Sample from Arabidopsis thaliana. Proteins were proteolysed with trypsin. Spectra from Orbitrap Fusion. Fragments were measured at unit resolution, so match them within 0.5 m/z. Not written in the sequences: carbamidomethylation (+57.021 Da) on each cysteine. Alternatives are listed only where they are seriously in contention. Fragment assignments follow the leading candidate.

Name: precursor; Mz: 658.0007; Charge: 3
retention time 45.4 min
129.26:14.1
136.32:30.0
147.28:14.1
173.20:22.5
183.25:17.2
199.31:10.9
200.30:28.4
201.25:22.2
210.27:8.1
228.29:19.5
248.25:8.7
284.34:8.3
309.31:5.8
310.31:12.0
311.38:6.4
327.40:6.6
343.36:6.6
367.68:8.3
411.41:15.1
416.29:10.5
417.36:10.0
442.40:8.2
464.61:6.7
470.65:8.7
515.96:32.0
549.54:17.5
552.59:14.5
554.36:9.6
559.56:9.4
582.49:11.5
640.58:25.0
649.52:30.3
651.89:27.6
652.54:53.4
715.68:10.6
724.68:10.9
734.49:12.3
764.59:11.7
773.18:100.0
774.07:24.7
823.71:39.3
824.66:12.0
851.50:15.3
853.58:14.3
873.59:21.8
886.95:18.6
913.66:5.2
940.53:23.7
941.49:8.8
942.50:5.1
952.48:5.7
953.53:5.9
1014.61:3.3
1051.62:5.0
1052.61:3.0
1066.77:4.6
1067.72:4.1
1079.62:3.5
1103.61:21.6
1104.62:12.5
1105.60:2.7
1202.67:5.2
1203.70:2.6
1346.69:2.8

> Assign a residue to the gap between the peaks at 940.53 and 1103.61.
The residue mass of tyrosine (Y) is 163.06, which matches the gap of 163.08.

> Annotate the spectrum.
y1+ +K (147.28), y4+ +FCK (582.49), y7+ +GVD (853.58), y8+ +S (940.53), y9+ +Y (1103.61), y9++ (552.59), y10+ +V (1202.67), y12+ +GS (1346.69), y13++ +T (724.68), y14++ +P (773.18), y14+++ (515.96), y15++ +T (823.71), y15+++ (549.54), b2+ +QV (228.29), b3+ +V (327.40), y1-H2O+ (129.26), y13-H2O++ (715.68), b2-H2O+ (210.27), b3-H2O+ (309.31), b3-NH3+ (310.31), b4-NH3+ (411.41), b10-H2O+ (1014.61), a2+ (200.30), Y immonium (136.32), y8+ isotope (941.49), y9+ isotope (1104.62), y10+ isotope (1203.70)

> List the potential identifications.
QVVTPTGSVYSGVDFCKK [99%]

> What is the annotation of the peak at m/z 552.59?
Ion y9++ is the peak at m/z 552.59: the last 9 residues (YSGVDFCKK), charge 2+.

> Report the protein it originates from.
Uridine/cytidine kinase UKL1, chloroplastic (UKL2, Q9LK34), residues 326 to 343; the same sequence is also encoded elsewhere (other genes: 5).

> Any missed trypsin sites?
1: after K17.